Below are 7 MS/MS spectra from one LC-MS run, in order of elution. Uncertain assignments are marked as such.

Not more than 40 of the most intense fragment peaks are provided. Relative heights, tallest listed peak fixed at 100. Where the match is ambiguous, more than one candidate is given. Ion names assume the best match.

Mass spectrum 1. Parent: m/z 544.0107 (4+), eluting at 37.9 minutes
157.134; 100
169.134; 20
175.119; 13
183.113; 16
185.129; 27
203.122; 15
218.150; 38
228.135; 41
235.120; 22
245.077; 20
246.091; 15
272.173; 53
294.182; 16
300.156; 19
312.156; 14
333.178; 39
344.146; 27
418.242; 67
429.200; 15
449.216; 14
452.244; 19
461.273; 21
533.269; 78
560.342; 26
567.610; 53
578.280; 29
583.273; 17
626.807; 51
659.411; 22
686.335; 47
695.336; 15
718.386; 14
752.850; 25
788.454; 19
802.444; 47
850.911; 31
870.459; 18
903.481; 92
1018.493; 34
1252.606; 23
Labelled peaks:
| m/z | ion |
|---|---|
| 175.119 | y1 |
| 228.135 | b3 |
| 235.120 | HP internal |
| 246.091 | MN internal |
| 312.156 | PVD internal |
| 418.242 | y4 |
| 429.200 | HPHG internal |
| 449.216 | PVDH internal |
| 533.269 | y5 |
| 567.610 | y17+++ |
| 626.807 | y13++ |
| 686.335 | y14-H2O++ |
| 695.336 | y14++ |
| 718.386 | y7 |
| 752.850 | y15++ |
| 850.911 | y17++ |
| 1252.606 | y13 |
Sequence: GAVMNPVDHPHGGGEGKN(+0.98)SVGR
Confidence in the match: high
Calculated mass: 2172.0130 Da

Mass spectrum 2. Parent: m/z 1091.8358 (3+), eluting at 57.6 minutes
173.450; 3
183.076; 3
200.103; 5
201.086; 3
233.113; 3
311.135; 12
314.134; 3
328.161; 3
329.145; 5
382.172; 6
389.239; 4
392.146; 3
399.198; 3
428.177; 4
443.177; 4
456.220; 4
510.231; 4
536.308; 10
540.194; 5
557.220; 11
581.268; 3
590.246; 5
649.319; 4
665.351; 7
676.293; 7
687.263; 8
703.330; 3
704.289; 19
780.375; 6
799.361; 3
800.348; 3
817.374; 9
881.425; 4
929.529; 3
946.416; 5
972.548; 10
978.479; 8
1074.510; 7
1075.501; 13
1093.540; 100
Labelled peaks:
| m/z | ion |
|---|---|
| 183.076 | b2-H2O |
| 201.086 | b2 |
| 233.113 | y2 |
| 311.135 | b3-H2O |
| 329.145 | b3 |
| 382.172 | b4-H2O |
| 510.231 | b5-H2O |
| 581.268 | b6-H2O |
| 780.375 | b8-H2O |
| 946.416 | y18++ |
Sequence: EAQAQAQAQQQAGAN(+0.98)AGSDKKDEDVAEAEVVD isolated at M+1
Confidence in the match: very low
Also possible: EAQAQAQAQQQAGANAGSDKKDEDVAEAEVVD isolated at M+2 (very low); EAQAQAQ(+0.98)AQQQAGANAGSDKKDEDVAEAEVVD isolated at M+1 (very low)

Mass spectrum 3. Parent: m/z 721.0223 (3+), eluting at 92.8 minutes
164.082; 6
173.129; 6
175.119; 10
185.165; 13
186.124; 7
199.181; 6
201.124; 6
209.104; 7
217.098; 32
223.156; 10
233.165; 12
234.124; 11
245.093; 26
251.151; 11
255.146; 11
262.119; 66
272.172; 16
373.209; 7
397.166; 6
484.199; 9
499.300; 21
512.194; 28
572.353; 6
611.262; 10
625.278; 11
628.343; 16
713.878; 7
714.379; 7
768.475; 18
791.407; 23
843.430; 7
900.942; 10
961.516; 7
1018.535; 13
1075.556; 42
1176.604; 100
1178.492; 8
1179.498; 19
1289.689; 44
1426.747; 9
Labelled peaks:
| m/z | ion |
|---|---|
| 175.119 | y1 |
| 209.104 | AH internal |
| 223.156 | HI-CO internal |
| 234.124 | a2 |
| 245.093 | b2-NH3 |
| 251.151 | HI internal |
| 255.146 | y2-NH3 |
| 262.119 | b2 |
| 272.172 | y2 |
| 397.166 | GMAH internal |
| 499.300 | y4 |
| 628.343 | y5 |
| 713.878 | y13++ |
| 714.379 | y13++ M+1 |
| 791.407 | y6 |
| 843.430 | y16++ |
| 900.942 | y17++ |
| 961.516 | y8 |
| 1018.535 | y9 |
| 1075.556 | y10 |
| 1176.604 | y11 |
| 1289.689 | y12 |
| 1426.747 | y13 |
Sequence: FNVN(+0.98)GMAHITGGGLYENLPR
Confidence in the match: fairly high
Calculated mass: 2160.0422 Da

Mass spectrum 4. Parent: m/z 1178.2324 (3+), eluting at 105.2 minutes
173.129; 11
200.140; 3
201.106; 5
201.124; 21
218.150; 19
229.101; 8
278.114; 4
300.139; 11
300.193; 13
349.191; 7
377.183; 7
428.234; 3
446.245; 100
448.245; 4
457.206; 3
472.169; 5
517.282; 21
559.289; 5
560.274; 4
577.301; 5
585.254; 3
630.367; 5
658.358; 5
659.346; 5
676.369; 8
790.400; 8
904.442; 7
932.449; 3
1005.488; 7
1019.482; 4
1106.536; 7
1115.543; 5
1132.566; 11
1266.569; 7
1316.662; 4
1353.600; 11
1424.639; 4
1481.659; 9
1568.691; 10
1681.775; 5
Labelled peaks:
| m/z | ion |
|---|---|
| 173.129 | a2 |
| 200.140 | y2-H2O |
| 201.124 | b2 |
| 218.150 | y2 |
| 300.193 | b3 |
| 377.183 | VYN internal |
| 457.206 | NDNI internal |
| 559.289 | b5-H2O |
| 560.274 | b5-NH3 |
| 577.301 | b5 |
| 658.358 | b6-H2O |
| 659.346 | b6-NH3 |
| 676.369 | b6 |
| 1019.482 | b9 |
| 1115.543 | b10-NH3 |
| 1132.566 | b10 |
Sequence: TVVYNVNDNILDGSETVISGASC(+57.02)TTNC(+57.02)LAPM(+15.99)AK isolated at M+2
Confidence in the match: fairly high
Calculated mass: 3529.6375 Da

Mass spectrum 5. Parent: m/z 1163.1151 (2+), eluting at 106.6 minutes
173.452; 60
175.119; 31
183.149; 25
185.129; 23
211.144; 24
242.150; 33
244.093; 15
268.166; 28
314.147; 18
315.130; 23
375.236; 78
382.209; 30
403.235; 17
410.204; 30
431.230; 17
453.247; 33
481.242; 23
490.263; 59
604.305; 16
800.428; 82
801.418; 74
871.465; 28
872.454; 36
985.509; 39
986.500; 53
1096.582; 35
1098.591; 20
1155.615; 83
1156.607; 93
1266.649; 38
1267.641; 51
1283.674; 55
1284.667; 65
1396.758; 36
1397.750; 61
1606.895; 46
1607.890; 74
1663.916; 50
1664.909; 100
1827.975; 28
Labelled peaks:
| m/z | ion |
|---|---|
| 175.119 | y1 |
| 183.149 | PI-CO internal |
| 185.129 | b2 |
| 211.144 | PI internal |
| 242.150 | b3 |
| 244.093 | GAN(+0.98) internal |
| 268.166 | GPI internal |
| 315.130 | AGAN(+0.98) internal |
| 375.236 | y3 |
| 382.209 | NAPV internal |
| 410.204 | b5-H2O |
| 431.230 | YGPI internal |
| 481.242 | b6-H2O |
| 490.263 | y4 |
| 604.305 | y5 |
| 800.428 | y7 |
| 871.465 | y8 |
| 985.509 | y9 |
| 1098.591 | y10 |
| 1155.615 | y11 |
| 1266.649 | y12-NH3 |
| 1283.674 | y12 |
| 1284.667 | y12 M+1 |
| 1396.758 | y13 |
| 1397.750 | y13 M+1 |
| 1606.895 | y15 |
| 1607.890 | y15 M+1 |
| 1663.916 | y16 |
| 1664.909 | y16 M+1 |
Sequence: LAGAN(+0.98)AYGPIIQGLNAPVNDLSR
Confidence in the match: fairly high
Calculated mass: 2324.2125 Da

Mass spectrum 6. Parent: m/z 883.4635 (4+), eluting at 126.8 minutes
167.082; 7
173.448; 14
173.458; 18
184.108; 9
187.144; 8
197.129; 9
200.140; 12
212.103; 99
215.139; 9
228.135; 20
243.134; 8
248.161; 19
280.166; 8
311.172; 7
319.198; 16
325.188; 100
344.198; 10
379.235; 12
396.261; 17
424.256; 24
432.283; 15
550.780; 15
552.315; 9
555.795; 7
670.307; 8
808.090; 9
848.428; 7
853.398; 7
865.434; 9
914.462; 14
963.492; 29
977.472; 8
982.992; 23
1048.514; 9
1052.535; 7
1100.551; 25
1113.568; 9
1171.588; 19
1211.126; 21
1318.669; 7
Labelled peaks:
| m/z | ion |
|---|---|
| 184.108 | a2 |
| 187.144 | TL-CO internal |
| 197.129 | PV internal |
| 200.140 | NL-CO internal |
| 212.103 | b2 |
| 215.139 | TL internal |
| 228.135 | NL internal |
| 243.134 | LE internal |
| 248.161 | y2 |
| 319.198 | y3 |
| 325.188 | b3 |
| 344.198 | PVF internal |
| 396.261 | a4 |
| 424.256 | b4 |
| 432.283 | y4 |
| 550.780 | y10++ |
| 552.315 | b5 |
| 914.462 | y18++ |
| 963.492 | y9 |
| 982.992 | y19++ |
| 1100.551 | y10 |
| 1171.588 | y11 |
| 1211.126 | y23++ |
| 1318.669 | y25++ |
Sequence: PNLVQTLENTPVFIHGGPFANIAHGC(+57.02)NSILATK
Confidence in the match: fairly high
Calculated mass: 3529.8140 Da

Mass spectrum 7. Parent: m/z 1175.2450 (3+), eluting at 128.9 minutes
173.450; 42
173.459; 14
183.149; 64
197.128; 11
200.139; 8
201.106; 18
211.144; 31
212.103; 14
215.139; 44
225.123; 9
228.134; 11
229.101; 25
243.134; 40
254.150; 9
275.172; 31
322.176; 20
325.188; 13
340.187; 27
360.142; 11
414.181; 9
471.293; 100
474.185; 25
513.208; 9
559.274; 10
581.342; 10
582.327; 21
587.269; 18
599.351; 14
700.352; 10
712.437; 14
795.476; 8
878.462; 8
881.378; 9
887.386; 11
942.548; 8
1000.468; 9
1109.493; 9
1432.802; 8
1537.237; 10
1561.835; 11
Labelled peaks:
| m/z | ion |
|---|---|
| 183.149 | LP-CO internal |
| 197.128 | PV internal |
| 200.139 | y2-H2O |
| 201.106 | PM-CO internal |
| 211.144 | LP internal |
| 215.139 | a2 |
| 225.123 | b2-H2O |
| 228.134 | NI internal |
| 229.101 | PM internal |
| 243.134 | b2 |
| 254.150 | PVG internal |
| 275.172 | y3 |
| 322.176 | b3-H2O |
| 325.188 | QPV internal |
| 340.187 | b3 |
| 360.142 | PMM internal |
| 471.293 | y5 |
| 474.185 | PMMN internal |
| 582.327 | y6-NH3 |
| 587.269 | PMMNI internal |
| 599.351 | y6 |
| 700.352 | PMMNIL internal |
| 712.437 | y7 |
| 795.476 | y8-CH4SO |
Sequence: ELPLPMMNILN(+0.98)GGAHADSAVDLQEFM(+15.99)IQPVGAK
Confidence in the match: low
Also possible: ELPLPMMN(+0.98)ILNGGAHADSAVDLQEFM(+15.99)IQPVGAK (very low)

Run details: Material from Fusobacterium nucleatum subsp. nucleatum ATCC 23726 was analysed. Sample details: strain: ATCC 23726; material: cells; genome: NZ_CP028109.1. Digestion of the proteins employed trypsin. Fragmentation was carried out by HCD, with Orbitrap Fusion as the instrument.